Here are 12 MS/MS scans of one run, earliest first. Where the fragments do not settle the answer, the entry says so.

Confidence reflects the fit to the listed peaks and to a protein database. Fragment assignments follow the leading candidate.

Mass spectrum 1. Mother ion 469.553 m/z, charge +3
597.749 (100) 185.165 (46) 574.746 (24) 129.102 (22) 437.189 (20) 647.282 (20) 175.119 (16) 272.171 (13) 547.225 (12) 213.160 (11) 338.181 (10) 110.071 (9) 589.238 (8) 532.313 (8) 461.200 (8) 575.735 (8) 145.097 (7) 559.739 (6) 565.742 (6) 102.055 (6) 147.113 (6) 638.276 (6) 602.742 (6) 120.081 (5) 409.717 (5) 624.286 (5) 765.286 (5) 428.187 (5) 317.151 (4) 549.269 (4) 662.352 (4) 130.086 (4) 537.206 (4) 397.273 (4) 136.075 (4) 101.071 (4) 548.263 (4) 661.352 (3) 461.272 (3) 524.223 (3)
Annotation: y1 +R = 175.119 | y4 +SS[+27.9949]C[+57.0215] = 537.206 | y6 +NN = 765.286 | y7²⁺ +R = 461.200 | y9²⁺ +GD = 547.225 | y10²⁺ +T = 597.749 | y11²⁺ +V = 647.282 | b2 +LV = 213.160 | y10-NH3²⁺ = 589.238 | y11-H2O²⁺ = 638.276 | a2 = 185.165
Candidate peptides: {"LVTGDRNNSS[+27.9949]C[+57.0215]R": 0.45, "LVTGDRNNS[+27.9949]SC[+57.0215]R": 0.45}
The fragments leave the site open.
Species: Mus musculus

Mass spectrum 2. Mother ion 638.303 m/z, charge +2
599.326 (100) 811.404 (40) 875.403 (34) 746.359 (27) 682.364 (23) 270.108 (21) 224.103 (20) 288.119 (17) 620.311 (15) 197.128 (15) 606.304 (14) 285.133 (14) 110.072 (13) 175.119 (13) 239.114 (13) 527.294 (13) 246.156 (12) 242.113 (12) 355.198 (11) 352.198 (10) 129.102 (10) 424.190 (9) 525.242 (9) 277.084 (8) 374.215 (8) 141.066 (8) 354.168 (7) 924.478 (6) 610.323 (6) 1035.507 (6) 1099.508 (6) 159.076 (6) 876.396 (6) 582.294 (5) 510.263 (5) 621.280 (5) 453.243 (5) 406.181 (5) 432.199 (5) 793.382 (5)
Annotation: y1 +R = 175.119 | y2 +A = 246.156 | y3 +Q = 374.215 | y5 +PQ = 599.326 | y6 +M[+15.9949] = 746.359 | y7 +E = 875.403 | b2 +AS = 159.076 | b3 +T[+27.9949] = 288.119 | y5-NH3 = 582.294 | y6-CH4SO = 682.364 | y7-CH4SO = 811.404 | b2-H2O = 141.066 | b3-H2O = 270.108 | precursor-CH4SO²⁺ = 606.304 | internal EM[+15.9949] = 277.084
Candidate peptides: {"AST[+27.9949]IEM[+15.9949]PQQAR": 0.85, "something unlisted": 0.15}
Calculated mass: 1274.5925 Da; Bond coverage: 8 of 10; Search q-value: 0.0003; Species: Mus musculus

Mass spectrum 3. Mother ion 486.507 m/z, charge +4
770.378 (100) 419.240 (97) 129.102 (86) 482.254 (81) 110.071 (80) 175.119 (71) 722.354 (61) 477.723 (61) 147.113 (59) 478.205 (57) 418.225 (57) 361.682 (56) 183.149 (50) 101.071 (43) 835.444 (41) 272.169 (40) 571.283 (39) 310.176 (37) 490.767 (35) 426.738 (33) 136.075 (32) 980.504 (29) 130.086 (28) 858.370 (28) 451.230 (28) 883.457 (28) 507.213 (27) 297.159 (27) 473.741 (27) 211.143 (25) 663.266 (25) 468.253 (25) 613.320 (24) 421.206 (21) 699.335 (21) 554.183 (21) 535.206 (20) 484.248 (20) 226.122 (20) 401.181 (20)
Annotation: y1 +K = 147.113 | y4 +HAT[+27.9949] = 484.248 | y5 +S = 571.283 | y6 +Q = 699.335 | y7 +A = 770.378 | y8 +L = 883.457 | y9 +P = 980.504 | y9²⁺ = 490.767 | b4²⁺ = 226.122 | b6²⁺ +AA = 297.159 | b7 +E = 722.354 | b7²⁺ = 361.682 | b8 +I = 835.444 | b8²⁺ = 418.225 | b9²⁺ +Q = 482.254 | y1-H2O = 129.102 | y1-NH3 = 130.086 | b9-NH3²⁺ = 473.741 | internal PL-CO = 183.149 | internal PL = 211.143 | imm Q = 101.071 | imm H = 110.071
Candidate peptides: {"KGQHAAEIQPLAQSHAT[+27.9949]K": 0.75, "KGQHAAEIQPLAQS[+27.9949]HATK": 0.15, "something unlisted": 0.10}
The fragments leave the site open.
Species: Mus musculus

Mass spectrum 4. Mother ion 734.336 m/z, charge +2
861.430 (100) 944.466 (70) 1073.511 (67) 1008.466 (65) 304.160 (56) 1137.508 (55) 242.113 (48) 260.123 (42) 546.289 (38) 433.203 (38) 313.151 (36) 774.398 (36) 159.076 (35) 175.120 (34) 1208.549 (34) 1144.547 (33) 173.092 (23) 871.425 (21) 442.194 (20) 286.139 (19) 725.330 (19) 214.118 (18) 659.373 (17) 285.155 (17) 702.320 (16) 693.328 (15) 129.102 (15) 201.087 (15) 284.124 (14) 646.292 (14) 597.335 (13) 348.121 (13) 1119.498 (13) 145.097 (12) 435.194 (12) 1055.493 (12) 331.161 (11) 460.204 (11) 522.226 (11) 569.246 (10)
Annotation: y1 +R = 175.120 | y2 +E = 304.160 | y3 +E = 433.203 | y4 +L = 546.289 | y5 +I = 659.373 | y6 +S[+27.9949] = 774.398 | y7 +S = 861.430 | y8 +M[+15.9949] = 1008.466 | y9 +E = 1137.508 | y10 +A = 1208.549 | b2 +TG = 159.076 | b3 +T = 260.123 | b4 +A = 331.161 | b5 +E = 460.204 | y8-CH4SO = 944.466 | y9-CH4SO = 1073.511 | y9-H2O = 1119.498 | y10-CH4SO = 1144.547 | y11-H2O²⁺ = 646.292 | b3-H2O = 242.113 | b4-H2O = 313.151 | b5-H2O = 442.194 | precursor-H2O²⁺ = 725.330 | internal TA-CO = 145.097 | internal TA = 173.092 | internal AE = 201.087 | internal AEM[+15.9949] = 348.121
Candidate peptides: {"TGTAEM[+15.9949]SS[+27.9949]ILEER": 0.85, "something unlisted": 0.15}
Calculated mass: 1466.6559 Da; Bond coverage: 11 of 12; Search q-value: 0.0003; Species: Mus musculus

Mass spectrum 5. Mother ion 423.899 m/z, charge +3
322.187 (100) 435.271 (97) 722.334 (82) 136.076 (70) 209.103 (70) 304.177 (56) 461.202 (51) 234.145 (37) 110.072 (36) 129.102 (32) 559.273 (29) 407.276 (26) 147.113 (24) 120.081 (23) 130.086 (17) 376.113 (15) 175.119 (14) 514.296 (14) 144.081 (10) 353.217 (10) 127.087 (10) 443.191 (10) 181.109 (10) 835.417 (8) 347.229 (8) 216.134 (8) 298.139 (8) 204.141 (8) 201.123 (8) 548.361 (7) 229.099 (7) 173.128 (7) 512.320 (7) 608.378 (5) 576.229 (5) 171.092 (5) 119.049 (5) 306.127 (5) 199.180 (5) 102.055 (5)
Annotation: y1 +K = 147.113 | y2 +S = 234.145 | y3 +L = 347.229 | y5 +D[-18.0106]D = 559.273 | y6 +Y = 722.334 | y7 +I = 835.417 | b2 +HA = 209.103 | b3 +L = 322.187 | b4 +I = 435.271 | b5 +I = 548.361 | y1-H2O = 129.102 | y1-NH3 = 130.086 | y2-H2O = 216.134 | b3-H2O = 304.177 | a2 = 181.109 | a4 = 407.276 | internal LS-CO = 173.128 | internal LS = 201.123 | internal YD[-18.0106]D = 376.113 | imm H = 110.072 | imm Y = 136.076
Candidate peptides: {"HALIIYD[-18.0106]DLSK": 0.45, "HALIIYDD[-18.0106]LSK": 0.45}
The fragments leave the site open.

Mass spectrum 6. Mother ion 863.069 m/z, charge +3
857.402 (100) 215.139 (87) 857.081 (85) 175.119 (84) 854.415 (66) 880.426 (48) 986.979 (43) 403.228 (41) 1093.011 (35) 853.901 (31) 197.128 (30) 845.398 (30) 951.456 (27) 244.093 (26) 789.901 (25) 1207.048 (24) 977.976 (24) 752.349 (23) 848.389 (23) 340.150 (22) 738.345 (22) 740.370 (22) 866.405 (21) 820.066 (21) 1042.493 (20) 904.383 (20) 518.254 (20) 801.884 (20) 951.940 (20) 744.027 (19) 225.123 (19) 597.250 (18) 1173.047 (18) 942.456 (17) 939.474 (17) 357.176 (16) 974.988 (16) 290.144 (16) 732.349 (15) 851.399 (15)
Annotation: y1 +R = 175.119 | y2 +D = 290.144 | y3 +L = 403.228 | y4 +D = 518.254 | y7 +PQH = 880.426 | y12²⁺ = 752.349 | y13²⁺ +V = 801.884 | y14²⁺ +E = 866.405 | y16²⁺ +AV = 951.456 | y17²⁺ +A = 986.979 | y20²⁺ +DQE = 1173.047 | b19²⁺ = 1093.011 | b21²⁺ +LD = 1207.048 | y16-H2O²⁺ = 942.456 | y17-H2O²⁺ = 977.976 | y18-H2O²⁺ = 1042.493 | b2-H2O = 225.123 | b3-H2O = 340.150 | b5-H2O = 597.250 | b15-H2O²⁺ = 845.398 | a2 = 215.139 | precursor-H2O³⁺ = 857.081 | precursor-NH3³⁺ = 857.402 | internal DQ = 244.093 | internal IDQ = 357.176
Candidate peptides: {"EIDQEAAVEVSQLRDPQHDLDR and an aluminium ion in place of three protons (+23.958 Da), position not fixed by the fragments": 0.90}
Species: Mus musculus

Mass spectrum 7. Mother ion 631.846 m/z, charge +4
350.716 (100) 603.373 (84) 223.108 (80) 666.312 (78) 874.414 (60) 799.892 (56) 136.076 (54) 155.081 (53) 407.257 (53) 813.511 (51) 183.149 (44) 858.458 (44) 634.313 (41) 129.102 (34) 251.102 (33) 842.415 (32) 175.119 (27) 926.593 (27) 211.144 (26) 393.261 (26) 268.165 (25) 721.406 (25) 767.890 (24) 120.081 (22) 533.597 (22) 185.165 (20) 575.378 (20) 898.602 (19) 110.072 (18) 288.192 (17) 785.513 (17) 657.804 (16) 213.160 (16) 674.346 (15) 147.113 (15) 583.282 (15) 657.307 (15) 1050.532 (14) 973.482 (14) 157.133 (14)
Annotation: y1 +R = 175.119 | y6 = 721.406 | y7 +H = 858.458 | y8 +N[+0.9840] = 973.482 | y11²⁺ +PM[+15.9949]N = 666.312 | y14²⁺ +PGL = 799.892 | y14³⁺ = 533.597 | b5 = 603.373 | b6²⁺ +P = 350.716 | b7 +I = 813.511 | b8 +L = 926.593 | y11-CH4SO²⁺ = 634.313 | y11-NH3²⁺ = 657.804 | y14-CH4SO²⁺ = 767.890 | a5 = 575.378 | a7 = 785.513 | a8 = 898.602 | internal PG = 155.081 | internal IP-CO = 183.149 | internal IV-CO = 185.165 | internal IP = 211.144 | internal IV = 213.160 | internal LPG = 268.165 | imm H = 110.072 | imm Y = 136.076
Candidate peptides: {"HRIPVPILPGLPM[+15.9949]NN[+0.9840]HGNYIVR": 0.70, "HRIPVPILPGLP[+15.9949]MNN[+0.9840]HGNYIVR": 0.10, "HRIPVPILPGLPM[+15.9949]N[+0.9840]NHGNYIVR": 0.05, "something unlisted": 0.15}
The fragments leave the site open.
Species: Mus musculus

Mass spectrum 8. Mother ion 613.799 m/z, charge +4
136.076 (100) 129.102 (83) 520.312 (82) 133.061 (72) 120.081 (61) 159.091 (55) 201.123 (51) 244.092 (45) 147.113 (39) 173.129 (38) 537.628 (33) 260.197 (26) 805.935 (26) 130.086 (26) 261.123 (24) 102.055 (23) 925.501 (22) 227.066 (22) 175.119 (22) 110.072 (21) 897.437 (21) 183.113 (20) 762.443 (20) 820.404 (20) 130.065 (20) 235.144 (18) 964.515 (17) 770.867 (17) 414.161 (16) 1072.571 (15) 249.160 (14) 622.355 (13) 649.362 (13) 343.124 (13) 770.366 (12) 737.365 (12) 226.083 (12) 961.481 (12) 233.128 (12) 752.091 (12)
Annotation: y1 +K = 147.113 | y2 +L = 260.197 | y4 +PY = 520.312 | y5 +E = 649.362 | y6 +L = 762.443 | y7 +Y = 925.501 | y8 +F = 1072.571 | y13²⁺ = 897.437 | y14²⁺ +K = 961.481 | b2 +DQ = 244.092 | y1-H2O = 129.102 | y1-NH3 = 130.086 | b2-H2O = 226.083 | b2-NH3 = 227.066 | internal PY-CO = 233.128 | internal PY = 261.123 | imm E = 102.055 | imm F = 120.081 | imm Y = 136.076 | imm W = 159.091
Candidate peptides: {"DQWTKYEEDK[+57.0215]FYLEPYLK": 0.50, "DQWTK[+57.0215]YEEDKFYLEPYLK": 0.05, "DQWTKYEED[+57.0215]KFYLEPYLK": 0.05, "something unlisted": 0.40}
The fragments leave the site open.

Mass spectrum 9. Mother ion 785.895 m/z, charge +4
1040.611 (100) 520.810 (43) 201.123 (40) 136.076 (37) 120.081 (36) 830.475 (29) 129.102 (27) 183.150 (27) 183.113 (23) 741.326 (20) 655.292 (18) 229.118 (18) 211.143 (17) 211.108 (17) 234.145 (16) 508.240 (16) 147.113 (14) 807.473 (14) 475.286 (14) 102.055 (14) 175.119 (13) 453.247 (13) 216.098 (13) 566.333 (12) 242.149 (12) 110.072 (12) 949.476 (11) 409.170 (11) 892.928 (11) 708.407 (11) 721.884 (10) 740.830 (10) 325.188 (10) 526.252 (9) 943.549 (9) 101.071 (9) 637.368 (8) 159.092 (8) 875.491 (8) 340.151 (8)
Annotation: y1 +K = 147.113 | y2 +S = 234.145 | y5 +AAV = 475.286 | y8 +NQI = 830.475 | y9 +I = 943.549 | y10 +P = 1040.611 | y10²⁺ = 520.810 | b2 +EV = 229.118 | b11²⁺ = 655.292 | y1-H2O = 129.102 | b2-H2O = 211.108 | b3-H2O = 340.151 | b5-H2O = 526.252 | a1 = 102.055 | a2 = 201.123 | internal LP-CO = 183.150 | internal LP = 211.143 | internal NT = 216.098 | internal QI = 242.149 | internal PIN = 325.188 | internal PINQ = 453.247 | internal PINQI = 566.333 | internal PINQIA = 637.368 | imm Q = 101.071 | imm H = 110.072 | imm F = 120.081
Candidate peptides: {"EVESVT[+27.9949]PEHC[+57.0215]IFASNTSALPINQIAAVSK": 0.15, "EVESVTPEHC[+57.0215]IFAS[+27.9949]NTSALPINQIAAVSK": 0.05, "EVESVTPEHC[+57.0215]IFASNTS[+27.9949]ALPINQIAAVSK": 0.05, "something unlisted": 0.75}
The fragments leave the site open.

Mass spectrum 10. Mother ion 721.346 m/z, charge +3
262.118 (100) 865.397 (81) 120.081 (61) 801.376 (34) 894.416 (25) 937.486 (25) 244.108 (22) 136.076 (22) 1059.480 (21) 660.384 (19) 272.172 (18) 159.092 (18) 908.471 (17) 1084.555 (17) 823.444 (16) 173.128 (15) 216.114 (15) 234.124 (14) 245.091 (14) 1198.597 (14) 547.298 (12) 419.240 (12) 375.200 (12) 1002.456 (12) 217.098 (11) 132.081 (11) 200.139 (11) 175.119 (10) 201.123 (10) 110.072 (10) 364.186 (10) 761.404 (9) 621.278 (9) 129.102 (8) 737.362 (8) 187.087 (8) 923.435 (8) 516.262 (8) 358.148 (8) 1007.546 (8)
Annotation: y1 +R = 175.119 | y6 = 621.278 | y8 +PF = 865.397 | y9 +H = 1002.456 | y10 +G = 1059.480 | y16²⁺ = 801.376 | y17²⁺ +W = 894.416 | b2 +FN = 262.118 | b3 +I = 375.200 | b2-H2O = 244.108 | b2-NH3 = 245.091 | a2 = 234.124 | internal LS-CO = 173.128 | internal LS = 201.123 | imm H = 110.072 | imm F = 120.081 | imm W = 159.092
Candidate peptides: {"FNIWGGS[+27.9949]LSLGHPFGATGC[+57.0215]R": 0.20, "FNIWGGSLS[+27.9949]LGHPFGATGC[+57.0215]R": 0.20, "something unlisted": 0.60}
The fragments leave the site open.

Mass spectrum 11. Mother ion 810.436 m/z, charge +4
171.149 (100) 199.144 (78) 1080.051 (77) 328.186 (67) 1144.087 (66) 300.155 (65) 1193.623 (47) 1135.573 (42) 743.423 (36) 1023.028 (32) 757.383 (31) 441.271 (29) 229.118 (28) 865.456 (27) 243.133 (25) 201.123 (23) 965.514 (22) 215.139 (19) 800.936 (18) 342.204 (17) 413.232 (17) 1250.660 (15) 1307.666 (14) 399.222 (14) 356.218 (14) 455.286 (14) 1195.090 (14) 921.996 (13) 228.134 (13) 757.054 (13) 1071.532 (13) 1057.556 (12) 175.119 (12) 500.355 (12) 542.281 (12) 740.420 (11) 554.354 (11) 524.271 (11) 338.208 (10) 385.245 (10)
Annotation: y1 +R = 175.119 | y4 +VIL = 500.355 | y12²⁺ = 743.423 | y13²⁺ +D = 800.936 | y14²⁺ +E = 865.456 | y15²⁺ +L = 921.996 | y16²⁺ +S = 965.514 | y17²⁺ +S[+27.9949] = 1023.028 | y18²⁺ +N = 1080.051 | y19²⁺ +Q = 1144.087 | y20²⁺ +V = 1193.623 | y22²⁺ +DI = 1307.666 | b2 +VV = 199.144 | b3 +E = 328.186 | b4 +L = 441.271 | b5 +L = 554.354 | b7 +AD = 740.420 | y18-NH3²⁺ = 1071.532 | y19-NH3²⁺ = 1135.573 | a2 = 171.149 | internal SL = 201.123 | internal EL-CO = 215.139 | internal VQ = 228.134 | internal VE = 229.118 | internal EL = 243.133 | internal LAD = 300.155 | internal ELL-H2O = 338.208 | internal VEL = 342.204 | internal ELL = 356.218 | internal ADIV = 399.222 | internal VELL = 455.286
Candidate peptides: {"VVELLADIVQNS[+27.9949]SLEDSQIEKERDVILR": 0.85, "something unlisted": 0.15}
Calculated mass: 3237.7093 Da; Bond coverage: 17 of 27; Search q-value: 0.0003; Species: Mus musculus

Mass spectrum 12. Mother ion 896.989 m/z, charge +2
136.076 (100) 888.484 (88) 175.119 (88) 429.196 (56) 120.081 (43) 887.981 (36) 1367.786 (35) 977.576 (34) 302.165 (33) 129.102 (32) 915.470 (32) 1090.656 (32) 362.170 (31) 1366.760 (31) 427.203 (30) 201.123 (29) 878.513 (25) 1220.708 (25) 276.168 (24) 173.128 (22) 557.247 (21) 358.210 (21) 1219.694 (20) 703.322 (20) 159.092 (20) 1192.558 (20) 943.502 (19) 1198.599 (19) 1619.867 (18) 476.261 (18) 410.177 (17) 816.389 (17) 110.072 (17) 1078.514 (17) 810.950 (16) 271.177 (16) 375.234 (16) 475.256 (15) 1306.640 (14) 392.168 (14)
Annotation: y1 +R = 175.119 | y3 +SL = 375.234 | y7 = 878.513 | y8 +V = 977.576 | y9 +I = 1090.656 | y10 +E = 1219.694 | y11 +F = 1366.760 | b3 +[+27.9949]-QNR = 427.203 | b5 +FE = 703.322 | b6 +I = 816.389 | b7 +V = 915.470 | b8 +Y = 1078.514 | b9 +N = 1192.558 | y2-NH3 = 271.177 | y3-NH3 = 358.210 | y13-NH3 = 1619.867 | b3-NH3 = 410.177 | b4-NH3 = 557.247 | precursor-H2O²⁺ = 887.981 | precursor-NH3²⁺ = 888.484 | internal LS-CO = 173.128 | internal LS = 201.123 | imm F = 120.081 | imm Y = 136.076
Candidate peptides: {"[+27.9949]-QNRFEIVYNLLSLR": 0.85, "something unlisted": 0.15}
Calculated mass: 1791.9632 Da; Bond coverage: 9 of 13; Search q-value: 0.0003; Species: Mus musculus

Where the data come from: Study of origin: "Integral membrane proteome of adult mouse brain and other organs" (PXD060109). Species: Mus musculus. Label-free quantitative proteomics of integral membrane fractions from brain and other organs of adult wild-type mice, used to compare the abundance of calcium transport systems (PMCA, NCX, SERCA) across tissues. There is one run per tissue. Protease for the digest: trypsin.